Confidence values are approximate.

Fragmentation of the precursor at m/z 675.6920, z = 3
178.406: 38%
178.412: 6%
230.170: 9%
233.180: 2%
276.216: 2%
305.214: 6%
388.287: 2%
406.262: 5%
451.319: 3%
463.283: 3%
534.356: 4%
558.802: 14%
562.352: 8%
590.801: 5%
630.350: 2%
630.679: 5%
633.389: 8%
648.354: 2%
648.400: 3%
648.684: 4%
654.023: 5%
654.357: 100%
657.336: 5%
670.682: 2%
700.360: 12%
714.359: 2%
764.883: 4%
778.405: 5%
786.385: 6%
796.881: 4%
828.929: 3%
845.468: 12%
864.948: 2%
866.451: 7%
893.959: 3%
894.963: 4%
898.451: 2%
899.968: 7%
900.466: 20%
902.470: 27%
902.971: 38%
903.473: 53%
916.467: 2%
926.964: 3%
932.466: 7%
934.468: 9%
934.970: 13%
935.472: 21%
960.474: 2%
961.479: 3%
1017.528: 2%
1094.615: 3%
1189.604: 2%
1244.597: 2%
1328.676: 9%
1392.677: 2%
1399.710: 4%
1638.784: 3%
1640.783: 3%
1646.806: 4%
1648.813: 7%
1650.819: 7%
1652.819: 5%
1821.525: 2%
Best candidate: [TMTpro]-TGVAPDVFAENM[Oxidation]K[TMTpro] with a sodium ion in place of a proton (+21.982 Da) (unlocalised) - uncertain, 40%
Precursor neutral mass: 2024.054 Da
Explained peaks:
178.406: 38% = unassigned
178.412: 6% = unassigned
230.170: 9% = unassigned
233.180: 2% = unassigned
276.216: 2% = unassigned
305.214: 6% = cleaved tag
388.287: 2% = unassigned
406.262: 5% = b1
451.319: 3% = y1
463.283: 3% = b2
534.356: 4% = a3
558.802: 14% = y7-CH4SO(2+)
562.352: 8% = b3
590.801: 5% = y7(2+)
630.350: 2% = unassigned
630.679: 5% = unassigned
633.389: 8% = b4
648.354: 2% = unassigned
648.400: 3% = y3-CH4SO
648.684: 4% = unassigned
654.023: 5% = unassigned
654.357: 100% = p-CH4SO(3+)
657.336: 5% = unassigned
670.682: 2% = unassigned
700.360: 12% = unassigned
714.359: 2% = unassigned
764.883: 4% = unassigned
778.405: 5% = unassigned
786.385: 6% = unassigned
796.881: 4% = unassigned
828.929: 3% = unassigned
845.468: 12% = b6
864.948: 2% = unassigned
866.451: 7% = unassigned
893.959: 3% = unassigned
894.963: 4% = unassigned
898.451: 2% = unassigned
899.968: 7% = unassigned
900.466: 20% = unassigned
902.470: 27% = unassigned
902.971: 38% = unassigned
903.473: 53% = unassigned
916.467: 2% = unassigned
926.964: 3% = unassigned
932.466: 7% = unassigned
934.468: 9% = y5
934.970: 13% = unassigned
935.472: 21% = unassigned
960.474: 2% = unassigned
961.479: 3% = unassigned
1017.528: 2% = y6-CH4SO
1094.615: 3% = unassigned
1189.604: 2% = unassigned
1244.597: 2% = unassigned
1328.676: 9% = y9-CH4SO
1392.677: 2% = y9
1399.710: 4% = y10-CH4SO
1638.784: 3% = unassigned
1640.783: 3% = unassigned
1646.806: 4% = unassigned
1648.813: 7% = unassigned
1650.819: 7% = unassigned
1652.819: 5% = unassigned
1821.525: 2% = unassigned

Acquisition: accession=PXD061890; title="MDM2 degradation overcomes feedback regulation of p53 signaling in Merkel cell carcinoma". Sample species: Homo sapiens. Protease: trypsin. Peptides were fragmented with HCD and the spectra were recorded on Orbitrap Fusion Lumos.